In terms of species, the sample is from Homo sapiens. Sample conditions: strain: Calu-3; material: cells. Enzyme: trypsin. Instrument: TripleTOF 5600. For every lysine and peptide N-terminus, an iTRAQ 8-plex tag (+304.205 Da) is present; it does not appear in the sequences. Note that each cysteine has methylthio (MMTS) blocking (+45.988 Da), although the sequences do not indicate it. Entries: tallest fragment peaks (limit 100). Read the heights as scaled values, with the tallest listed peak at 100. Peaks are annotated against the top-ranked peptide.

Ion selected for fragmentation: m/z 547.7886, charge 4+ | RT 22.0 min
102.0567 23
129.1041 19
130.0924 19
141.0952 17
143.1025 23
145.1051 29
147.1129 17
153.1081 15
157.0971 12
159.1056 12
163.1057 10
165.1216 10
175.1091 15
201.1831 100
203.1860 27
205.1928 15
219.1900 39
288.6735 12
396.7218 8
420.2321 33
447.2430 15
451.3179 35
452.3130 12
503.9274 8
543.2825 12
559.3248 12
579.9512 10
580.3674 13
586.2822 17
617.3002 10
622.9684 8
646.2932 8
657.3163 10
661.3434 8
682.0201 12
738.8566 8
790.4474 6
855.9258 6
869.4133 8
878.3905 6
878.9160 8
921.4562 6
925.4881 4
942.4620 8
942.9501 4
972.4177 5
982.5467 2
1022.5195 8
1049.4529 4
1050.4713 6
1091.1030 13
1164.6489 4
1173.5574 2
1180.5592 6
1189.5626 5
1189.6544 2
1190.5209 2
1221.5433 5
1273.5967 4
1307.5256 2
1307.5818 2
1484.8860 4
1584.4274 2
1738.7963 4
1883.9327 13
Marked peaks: [(288.6735, "b2++"), (420.2321, "b1"), (451.3179, "y1"), (543.2825, "prec-H2O++++"), (559.3248, "b2-NH3"), (579.9512, "b12+++"), (580.3674, "y2"), (869.4133, "b12++"), (921.4562, "b5"), (982.5467, "y6"), (1189.5626, "b7-NH3")]
Potential peptides:
* DRSEEERTTEAEK (very high)
Modified residues: only the fixed ones
Elemental formula: C75[13C]14H150N26[15N]2O35
Precursor error: +1.1 ppm
Explained intensity: 18%
Bonds covered: 6 of 12
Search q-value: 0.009
Protein: Moesin (MSN, P26038)
Protein's organism: Homo sapiens